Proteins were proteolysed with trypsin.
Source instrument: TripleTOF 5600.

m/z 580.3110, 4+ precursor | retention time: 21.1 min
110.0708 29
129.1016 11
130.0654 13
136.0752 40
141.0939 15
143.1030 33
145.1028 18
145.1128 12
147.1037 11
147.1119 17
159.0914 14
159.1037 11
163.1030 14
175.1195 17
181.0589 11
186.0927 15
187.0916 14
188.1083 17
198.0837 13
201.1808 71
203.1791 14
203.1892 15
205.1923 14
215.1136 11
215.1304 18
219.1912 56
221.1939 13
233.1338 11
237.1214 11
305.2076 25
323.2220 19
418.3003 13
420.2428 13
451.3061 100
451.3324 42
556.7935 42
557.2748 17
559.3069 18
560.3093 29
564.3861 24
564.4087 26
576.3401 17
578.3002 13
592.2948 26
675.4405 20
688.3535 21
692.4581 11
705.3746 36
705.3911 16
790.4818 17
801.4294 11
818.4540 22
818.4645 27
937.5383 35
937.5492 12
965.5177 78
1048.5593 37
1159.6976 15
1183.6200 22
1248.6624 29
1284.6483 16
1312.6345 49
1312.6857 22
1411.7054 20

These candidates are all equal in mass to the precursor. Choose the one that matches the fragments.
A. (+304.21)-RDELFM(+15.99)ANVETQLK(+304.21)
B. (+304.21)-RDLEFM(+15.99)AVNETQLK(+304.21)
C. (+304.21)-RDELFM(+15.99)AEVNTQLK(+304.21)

Candidate C, (+304.21)-RDELFM(+15.99)AEVNTQLK(+304.21).

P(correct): 99%
Fragment assignments: 451.3061 [y1+] | 564.4087 [y2+] | 692.4581 [y3+] | 576.3401 [b2+] | 705.3911 [b3+] | 818.4645 [b4+] | 965.5177 [b5+] | 556.7935 [b6++] | 1183.6200 [b7+] | 592.2948 [b7++] | 1312.6345 [b8+] | 1411.7054 [b9+] | 675.4405 [y3-NH3+] | 559.3069 [b2-NH3+] | 688.3535 [b3-NH3+] | 801.4294 [b4-NH3+] | 1048.5593 [b6-CH4SO+] | 1248.6624 [b8-CH4SO+] | 937.5383 [a5+] | 1284.6483 [a8+] | 305.2076 [cleaved tag]